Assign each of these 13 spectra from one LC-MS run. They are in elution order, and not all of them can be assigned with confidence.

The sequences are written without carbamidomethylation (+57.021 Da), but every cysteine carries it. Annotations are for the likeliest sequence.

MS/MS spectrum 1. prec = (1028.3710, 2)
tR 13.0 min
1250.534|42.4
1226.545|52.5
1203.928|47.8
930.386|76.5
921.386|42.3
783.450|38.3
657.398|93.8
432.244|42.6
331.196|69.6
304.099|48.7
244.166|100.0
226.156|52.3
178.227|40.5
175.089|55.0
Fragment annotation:
ion	m/z
y2 +PK	244.166
y3 +S	331.196
y2-H2O	226.156
Assignment: ES[+79.9663]PT[+79.9663]EEKENM[+15.9949]EMNSPK, 25% / ES[+79.9663]PT[+79.9663]EEKENMEM[+15.9949]NSPK, 20% / ES[+79.9663]PTEEKENM[+15.9949]EMNS[+79.9663]PK, 10% / another sequence or form, 45%
The site of the modification is ambiguous.

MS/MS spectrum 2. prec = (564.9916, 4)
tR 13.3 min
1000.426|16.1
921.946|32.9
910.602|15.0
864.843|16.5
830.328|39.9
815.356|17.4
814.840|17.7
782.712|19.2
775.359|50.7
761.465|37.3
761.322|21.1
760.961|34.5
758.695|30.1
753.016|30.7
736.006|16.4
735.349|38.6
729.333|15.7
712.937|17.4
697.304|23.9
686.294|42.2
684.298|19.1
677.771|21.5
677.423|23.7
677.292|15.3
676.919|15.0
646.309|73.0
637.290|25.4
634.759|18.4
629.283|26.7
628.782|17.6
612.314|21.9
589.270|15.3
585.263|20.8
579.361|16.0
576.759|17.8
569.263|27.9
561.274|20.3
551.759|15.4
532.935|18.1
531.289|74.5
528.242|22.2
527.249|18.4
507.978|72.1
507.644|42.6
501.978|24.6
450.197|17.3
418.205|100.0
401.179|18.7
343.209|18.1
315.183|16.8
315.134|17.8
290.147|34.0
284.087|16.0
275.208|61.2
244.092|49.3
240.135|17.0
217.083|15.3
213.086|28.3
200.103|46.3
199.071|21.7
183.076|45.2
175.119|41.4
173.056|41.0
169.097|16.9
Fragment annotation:
ion	m/z
y1 +R	175.119
y2 +D	290.147
y3 +Q	418.205
y4 +L	531.289
y5 +D	646.309
y6 +E	775.359
b2 +TD	217.083
b12++	677.771
y3-NH3	401.179
y5-NH3	629.283
b2-H2O	199.071
b6-NH3++	315.134
b8-H3PO4	830.328
b10-H3PO4++	528.242
b11-H3PO4++	585.263
b12-H3PO4++	628.782
b15-H3PO4++	814.840
Assignment: TDRGTDDS[+79.9663]PKNSQEDLQDR, 70% / TDRGT[+79.9663]DDSPKNSQEDLQDR, 20% / T[+79.9663]DRGTDDSPKNSQEDLQDR, 10%
The site of the modification is ambiguous.

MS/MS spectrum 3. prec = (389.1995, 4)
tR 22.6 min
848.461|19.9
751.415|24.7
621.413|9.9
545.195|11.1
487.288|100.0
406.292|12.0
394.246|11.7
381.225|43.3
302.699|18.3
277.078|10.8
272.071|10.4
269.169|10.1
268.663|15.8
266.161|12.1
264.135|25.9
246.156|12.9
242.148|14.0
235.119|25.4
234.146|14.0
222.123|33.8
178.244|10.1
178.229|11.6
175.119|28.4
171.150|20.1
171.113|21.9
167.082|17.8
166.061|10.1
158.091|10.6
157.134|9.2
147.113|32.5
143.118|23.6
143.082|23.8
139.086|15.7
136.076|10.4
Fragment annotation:
ion	m/z
y1 +K	147.113
y3 +PH	381.225
y7	751.415
y8 +P	848.461
b2 +AA	143.082
b3 +V	242.148
y2-H2O	266.161
Assignment: AAVVTS[+79.9663]PPPTTAPHK, 75% / AAVVT[+79.9663]SPPPTTAPHK, 10%
The site of the modification is ambiguous.

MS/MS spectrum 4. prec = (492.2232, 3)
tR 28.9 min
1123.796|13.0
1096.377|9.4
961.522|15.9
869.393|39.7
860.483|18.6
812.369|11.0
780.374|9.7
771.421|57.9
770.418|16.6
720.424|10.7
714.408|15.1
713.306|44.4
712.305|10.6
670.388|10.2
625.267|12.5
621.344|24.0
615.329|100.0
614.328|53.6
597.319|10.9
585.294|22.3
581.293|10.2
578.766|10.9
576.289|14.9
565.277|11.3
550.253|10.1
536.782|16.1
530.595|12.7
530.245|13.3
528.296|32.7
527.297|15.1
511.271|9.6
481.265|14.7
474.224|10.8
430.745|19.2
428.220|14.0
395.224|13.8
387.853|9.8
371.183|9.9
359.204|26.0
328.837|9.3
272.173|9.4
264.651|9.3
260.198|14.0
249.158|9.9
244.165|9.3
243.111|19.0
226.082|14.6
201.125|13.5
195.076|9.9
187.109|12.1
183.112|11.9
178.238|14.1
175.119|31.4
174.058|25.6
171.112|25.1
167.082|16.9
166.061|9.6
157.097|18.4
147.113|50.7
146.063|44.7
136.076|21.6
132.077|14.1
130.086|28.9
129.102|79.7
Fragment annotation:
ion	m/z
y1 +K	147.113
y2 +I	260.198
y5 +SHH	621.344
y6 +V	720.424
y9++ +TAS[+79.9663]	530.245
b1 +[+42.0106]-M	174.058
y1-H2O	129.102
y1-NH3	130.086
y7-H2O	869.393
y7-H3PO4++	395.224
y8-H3PO4	860.483
y8-H3PO4++	430.745
y9-H3PO4	961.522
y9-H3PO4++	481.265
a1	146.063
Assignment: [+42.0106]-MNQTAS[+79.9663]VSHHIK, 98%
Mods: acetylation on the N-terminus and phosphorylation on S6
Molecular formula: C58H96N19O22PS
Order not shown by the fragments: N2-Q3, T4-S6, S8-H10

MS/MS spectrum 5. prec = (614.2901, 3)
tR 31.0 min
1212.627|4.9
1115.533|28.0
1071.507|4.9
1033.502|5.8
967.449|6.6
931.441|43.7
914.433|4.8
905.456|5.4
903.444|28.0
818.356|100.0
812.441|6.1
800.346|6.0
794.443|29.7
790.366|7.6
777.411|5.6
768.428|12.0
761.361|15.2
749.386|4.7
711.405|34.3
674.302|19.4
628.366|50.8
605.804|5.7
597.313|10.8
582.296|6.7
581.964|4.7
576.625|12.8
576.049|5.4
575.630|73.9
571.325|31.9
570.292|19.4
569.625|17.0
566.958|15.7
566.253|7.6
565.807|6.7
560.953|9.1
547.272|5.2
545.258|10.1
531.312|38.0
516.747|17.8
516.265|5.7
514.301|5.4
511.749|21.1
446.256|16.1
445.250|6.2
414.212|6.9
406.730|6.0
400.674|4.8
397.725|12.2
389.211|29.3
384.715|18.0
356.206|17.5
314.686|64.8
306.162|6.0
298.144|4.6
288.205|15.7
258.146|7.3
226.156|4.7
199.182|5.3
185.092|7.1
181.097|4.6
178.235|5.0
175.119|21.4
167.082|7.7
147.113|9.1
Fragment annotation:
ion	m/z
y1 +R	175.119
y2 +M	306.162
y4 +PK	531.312
y5 +P	628.366
y5++	314.686
b3 +RQE	414.212
b4 +M	545.258
b5 +E	674.302
b7 +SG	818.356
b8 +I	931.441
b9++ +T	516.747
y6-H3PO4	711.405
y6-H3PO4++	356.206
y7-H3PO4	812.441
y7-H3PO4++	406.730
b7-H2O	800.346
b7-H2O++	400.674
b10-H3PO4	1115.533
a8	903.444
PK internal	226.156
SGI internal	258.146
Assignment: RQEMESGITT[+79.9663]PPKMR, 99%
Mods: phosphorylation on T10
Molecular formula: C72H126N23O27PS2
Order not shown by the fragments: R1-E3, S6-G7, P12-K13

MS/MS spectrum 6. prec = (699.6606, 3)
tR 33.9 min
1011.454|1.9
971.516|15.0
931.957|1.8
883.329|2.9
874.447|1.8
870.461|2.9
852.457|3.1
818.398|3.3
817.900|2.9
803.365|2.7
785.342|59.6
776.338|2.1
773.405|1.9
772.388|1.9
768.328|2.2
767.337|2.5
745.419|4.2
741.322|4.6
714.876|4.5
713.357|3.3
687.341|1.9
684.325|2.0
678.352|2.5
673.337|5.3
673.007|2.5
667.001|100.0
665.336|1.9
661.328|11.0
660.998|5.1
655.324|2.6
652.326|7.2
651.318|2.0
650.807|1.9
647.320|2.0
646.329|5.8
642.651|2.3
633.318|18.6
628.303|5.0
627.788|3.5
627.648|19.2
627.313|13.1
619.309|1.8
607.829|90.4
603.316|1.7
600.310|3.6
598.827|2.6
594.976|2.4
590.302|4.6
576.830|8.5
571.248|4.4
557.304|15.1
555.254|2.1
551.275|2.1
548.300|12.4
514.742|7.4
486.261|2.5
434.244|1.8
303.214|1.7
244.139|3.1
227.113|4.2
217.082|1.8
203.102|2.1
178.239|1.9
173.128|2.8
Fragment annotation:
ion	m/z
y6	745.419
y8 +PE	971.516
y8++	486.261
y10++ +SR	607.829
y11++ +D	665.336
y12++ +V	714.876
y13++ +D	772.388
b7	883.329
y2-H2O	217.082
y10-H2O++	598.827
b5-H3PO4	571.248
b7-H3PO4	785.342
b9-H3PO4++	514.742
b11-H3PO4++	627.788
b12-H3PO4++	684.325
precursor-H3PO4+++	667.001
SR internal	244.139
Assignment: T[+79.9663]ESRDVDSRPEIQRLDT, 60% / TES[+79.9663]RDVDSRPEIQRLDT, 40%
The site of the modification is ambiguous.

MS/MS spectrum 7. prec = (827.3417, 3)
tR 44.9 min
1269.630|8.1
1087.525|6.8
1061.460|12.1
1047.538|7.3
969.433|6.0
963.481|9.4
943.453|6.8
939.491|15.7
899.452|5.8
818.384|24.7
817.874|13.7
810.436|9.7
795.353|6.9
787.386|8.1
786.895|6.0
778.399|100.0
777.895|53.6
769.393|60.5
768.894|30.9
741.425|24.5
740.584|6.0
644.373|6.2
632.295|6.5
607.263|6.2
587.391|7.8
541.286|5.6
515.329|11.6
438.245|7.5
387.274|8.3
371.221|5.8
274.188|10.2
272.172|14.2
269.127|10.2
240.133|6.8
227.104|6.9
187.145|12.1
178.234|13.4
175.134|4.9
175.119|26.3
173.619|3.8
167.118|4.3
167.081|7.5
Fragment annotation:
ion	m/z
y1 +R	175.119
y2 +V	274.188
y3 +L	387.274
y4 +Q	515.329
y5 +E	644.373
y6 +P	741.425
y8-H3PO4	939.491
Assignment: T[+79.9663]LKESDSAEGDETES[+79.9663]PEQLVR, 35% / TLKES[+79.9663]DSAEGDETES[+79.9663]PEQLVR, 30% / TLKESDS[+79.9663]AEGDETES[+79.9663]PEQLVR, 25% / another sequence or form, 10%
The site of the modification is ambiguous.

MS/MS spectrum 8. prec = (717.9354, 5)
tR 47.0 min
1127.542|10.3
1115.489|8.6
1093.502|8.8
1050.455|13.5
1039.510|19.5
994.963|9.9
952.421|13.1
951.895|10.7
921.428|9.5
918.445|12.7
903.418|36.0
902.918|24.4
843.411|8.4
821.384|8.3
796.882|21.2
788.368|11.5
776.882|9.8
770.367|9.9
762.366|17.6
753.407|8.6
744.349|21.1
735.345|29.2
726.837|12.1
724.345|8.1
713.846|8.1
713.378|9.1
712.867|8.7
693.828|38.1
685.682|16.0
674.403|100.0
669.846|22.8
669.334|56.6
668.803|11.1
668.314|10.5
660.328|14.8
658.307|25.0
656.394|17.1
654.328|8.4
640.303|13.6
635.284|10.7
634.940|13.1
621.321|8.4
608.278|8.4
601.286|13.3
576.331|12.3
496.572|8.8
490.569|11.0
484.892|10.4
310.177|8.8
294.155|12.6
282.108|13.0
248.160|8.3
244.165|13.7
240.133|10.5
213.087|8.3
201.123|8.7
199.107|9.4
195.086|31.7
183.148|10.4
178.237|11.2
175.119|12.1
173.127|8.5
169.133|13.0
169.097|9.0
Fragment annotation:
ion	m/z
y5	576.331
y6 +H	713.378
y9 +PDN	1039.510
y13++	713.846
y14++ +P	762.366
y17++ +PDS[+79.9663]	951.895
y17+++	634.940
b2 +GH	195.086
b3 +V	294.155
b6 +TWS	668.314
b8 +LH	918.445
b11++ +GPE	601.286
b12++ +N	658.307
b13++ +A	693.828
b14++ +T	744.349
b14+++	496.572
y15-H3PO4++	796.882
y17-H3PO4++	902.918
b14-H2O++	735.345
y17-H3PO4++ iso1	903.418
Assignment: GHVTWSLHGPENATPVPDS[+79.9663]PDGKSPDNHSQTLK, 85% / another sequence or form, 15%
Mods: phosphorylation on S19
Molecular formula: C151H230N45O55P
Order not shown by the fragments: G1-H2, T4-S6, L7-H8, G9-E11, P15-V16, P17-S19, D21-S24, P25-N27, S29-K33

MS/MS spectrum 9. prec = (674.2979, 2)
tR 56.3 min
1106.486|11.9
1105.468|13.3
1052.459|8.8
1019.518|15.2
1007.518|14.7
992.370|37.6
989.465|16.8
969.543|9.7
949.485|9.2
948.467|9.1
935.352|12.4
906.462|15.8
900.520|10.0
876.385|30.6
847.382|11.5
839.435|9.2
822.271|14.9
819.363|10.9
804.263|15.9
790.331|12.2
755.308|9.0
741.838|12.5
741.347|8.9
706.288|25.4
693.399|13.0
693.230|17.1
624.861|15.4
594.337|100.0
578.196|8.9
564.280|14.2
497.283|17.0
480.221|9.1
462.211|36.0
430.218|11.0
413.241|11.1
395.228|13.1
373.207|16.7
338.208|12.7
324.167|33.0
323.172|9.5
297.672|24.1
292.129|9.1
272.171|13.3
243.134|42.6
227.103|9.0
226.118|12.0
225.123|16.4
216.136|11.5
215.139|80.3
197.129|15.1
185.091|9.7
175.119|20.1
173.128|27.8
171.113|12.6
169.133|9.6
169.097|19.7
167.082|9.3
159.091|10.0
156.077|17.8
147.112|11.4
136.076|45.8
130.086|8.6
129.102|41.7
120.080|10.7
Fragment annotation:
ion	m/z
y1 +H	156.077
y3 +PA	324.167
y5 +SS[+79.9663]	578.196
y6 +D	693.230
y7 +E	822.271
y8 +L	935.352
y9 +G	992.370
y10 +L	1105.468
b2 +EL	243.134
b4 +LG	413.241
y5-H3PO4	480.221
y7-H2O	804.263
b2-H2O	225.123
b3-H2O	338.208
b4-H2O	395.228
a2	215.139
Assignment: ELLGLEDSS[+79.9663]PAH, 75% / ELLGLEDS[+79.9663]SPAH, 20%
The site of the modification is ambiguous.

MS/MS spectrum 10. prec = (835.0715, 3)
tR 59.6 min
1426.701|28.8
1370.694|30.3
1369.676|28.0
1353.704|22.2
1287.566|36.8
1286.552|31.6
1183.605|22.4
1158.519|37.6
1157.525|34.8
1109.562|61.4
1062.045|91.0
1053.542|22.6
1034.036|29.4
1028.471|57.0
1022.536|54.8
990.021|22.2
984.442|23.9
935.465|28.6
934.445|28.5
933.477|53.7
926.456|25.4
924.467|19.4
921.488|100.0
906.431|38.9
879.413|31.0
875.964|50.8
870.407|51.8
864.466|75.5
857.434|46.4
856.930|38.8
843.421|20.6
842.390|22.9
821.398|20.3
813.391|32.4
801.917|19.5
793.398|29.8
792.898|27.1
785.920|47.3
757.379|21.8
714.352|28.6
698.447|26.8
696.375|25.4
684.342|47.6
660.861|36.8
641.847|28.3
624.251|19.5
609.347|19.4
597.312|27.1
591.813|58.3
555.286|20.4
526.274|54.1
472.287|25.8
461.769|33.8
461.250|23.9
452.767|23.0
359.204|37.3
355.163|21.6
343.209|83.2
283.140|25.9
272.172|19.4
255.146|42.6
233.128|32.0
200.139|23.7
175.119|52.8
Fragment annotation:
ion	m/z
y1 +R	175.119
y12++	660.861
y16++	875.964
y17++ +D	933.477
y18++ +L	990.021
y20++ +GS	1062.045
y17-H2O++	924.467
y20-NH3++	1053.542
b3-H3PO4	283.140
Assignment: NS[+79.9663]VGSLDSTIEGSVISSPRPHQR, 90%
Mods: phosphorylation on S2
Molecular formula: C100H168N33O40P
Order not shown by the fragments: N1-V3, G4-S5, S8-E11, G12-Q22

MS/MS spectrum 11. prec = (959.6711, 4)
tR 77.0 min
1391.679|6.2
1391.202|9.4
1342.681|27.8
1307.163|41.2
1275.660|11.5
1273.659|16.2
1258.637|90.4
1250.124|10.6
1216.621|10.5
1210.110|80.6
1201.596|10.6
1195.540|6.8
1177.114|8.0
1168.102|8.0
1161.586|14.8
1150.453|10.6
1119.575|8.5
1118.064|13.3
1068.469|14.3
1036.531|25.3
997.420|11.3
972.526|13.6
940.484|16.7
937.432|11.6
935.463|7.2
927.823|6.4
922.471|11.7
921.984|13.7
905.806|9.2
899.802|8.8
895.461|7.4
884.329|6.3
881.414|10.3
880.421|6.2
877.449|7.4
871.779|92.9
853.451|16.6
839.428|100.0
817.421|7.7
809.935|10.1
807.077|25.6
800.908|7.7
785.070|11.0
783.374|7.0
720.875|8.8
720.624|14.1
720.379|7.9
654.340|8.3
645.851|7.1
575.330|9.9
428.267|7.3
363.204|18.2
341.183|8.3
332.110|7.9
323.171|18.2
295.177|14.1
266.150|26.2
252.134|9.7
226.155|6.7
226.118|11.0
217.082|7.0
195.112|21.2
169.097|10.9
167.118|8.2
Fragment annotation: -
Assignment: not identified

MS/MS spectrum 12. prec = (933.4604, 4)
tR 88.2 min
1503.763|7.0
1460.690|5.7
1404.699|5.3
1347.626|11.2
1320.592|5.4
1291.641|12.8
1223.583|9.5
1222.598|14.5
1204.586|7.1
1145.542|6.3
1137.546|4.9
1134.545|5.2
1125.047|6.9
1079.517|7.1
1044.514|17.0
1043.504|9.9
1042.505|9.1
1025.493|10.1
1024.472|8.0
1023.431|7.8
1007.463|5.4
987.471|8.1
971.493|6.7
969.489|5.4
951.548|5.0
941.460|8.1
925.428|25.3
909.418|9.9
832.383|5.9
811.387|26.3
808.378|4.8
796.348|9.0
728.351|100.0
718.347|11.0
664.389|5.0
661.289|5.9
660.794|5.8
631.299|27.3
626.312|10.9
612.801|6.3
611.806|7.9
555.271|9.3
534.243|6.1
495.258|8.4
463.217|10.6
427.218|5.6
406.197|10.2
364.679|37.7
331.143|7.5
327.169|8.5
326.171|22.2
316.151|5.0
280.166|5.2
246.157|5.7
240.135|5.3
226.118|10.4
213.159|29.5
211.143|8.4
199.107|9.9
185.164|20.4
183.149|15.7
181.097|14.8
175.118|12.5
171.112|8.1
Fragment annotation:
ion	m/z
y1 +R	175.118
y2 +A	246.157
y4 +CQ	534.243
y5 +P	631.299
y5++	316.151
y6 +P	728.351
y6++	364.679
y11	1320.592
y11++	660.794
b2 +VL	213.159
b9	951.548
y7-H3PO4	811.387
y7-H3PO4++	406.197
y8-H3PO4	925.428
y8-H3PO4++	463.217
y11-H3PO4	1222.598
y11-H3PO4++	611.806
y14-H3PO4	1503.763
a2	185.164
TP-CO internal	171.112
TP-H2O internal	181.097
LP-CO internal	183.149
TP internal	199.107
LP internal	211.143
PQ internal	226.118
PLD internal	326.171
TPQ internal	327.169
PLDT internal	427.218
PLDTQA internal	626.312
Assignment: VLLPLDTQALSDTPQTPHDSPALPTVNT[+79.9663]PPCQAR, 90%
Mods: phosphorylation on T28
Molecular formula: C158H257N44O56PS
Order not shown by the fragments: V1-L2, L3-A9, L10-L23, P24-T28, C31-Q32

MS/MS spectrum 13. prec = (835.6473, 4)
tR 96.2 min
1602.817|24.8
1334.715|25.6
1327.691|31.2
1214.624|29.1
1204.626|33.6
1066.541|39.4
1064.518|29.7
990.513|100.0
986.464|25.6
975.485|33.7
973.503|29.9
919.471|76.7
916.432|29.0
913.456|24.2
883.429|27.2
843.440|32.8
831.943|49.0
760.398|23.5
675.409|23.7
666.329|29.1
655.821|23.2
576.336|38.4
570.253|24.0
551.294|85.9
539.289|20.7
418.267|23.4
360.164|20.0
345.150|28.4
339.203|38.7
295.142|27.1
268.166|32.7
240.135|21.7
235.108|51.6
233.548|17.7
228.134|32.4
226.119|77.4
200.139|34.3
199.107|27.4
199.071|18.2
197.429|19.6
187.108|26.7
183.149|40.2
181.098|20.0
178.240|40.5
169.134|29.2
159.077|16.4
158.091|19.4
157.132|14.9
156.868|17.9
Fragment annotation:
ion	m/z
y4	418.267
y6 +SA	576.336
y7 +V	675.409
y9 +DE	919.471
y10 +A	990.513
b5	551.294
b9	883.429
y2-H2O	200.139
PQL internal	339.203
Assignment: HLSNVSSTGS[+79.9663]IDM[+15.9949]VDSPQLATLADEVSASLAK, 40% / HLSNVSSTGSIDM[+15.9949]VDS[+79.9663]PQLATLADEVSASLAK, 35% / another sequence or form, 25%
The site of the modification is ambiguous.

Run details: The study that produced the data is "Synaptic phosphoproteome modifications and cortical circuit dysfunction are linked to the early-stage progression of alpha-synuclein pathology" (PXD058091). The sample derives from Mus musculus. Conditions of this sample: strain: C57; material: sensorimotor cortex homogenate; treatment: alpha-synuclein preformed fibrils; time: 3 months post-injection; extract: phosphopeptide enrichment (PolyMAC). For digestion, trypsin was used. Instrument used: Orbitrap Fusion Lumos. Fragmentation used: HCD.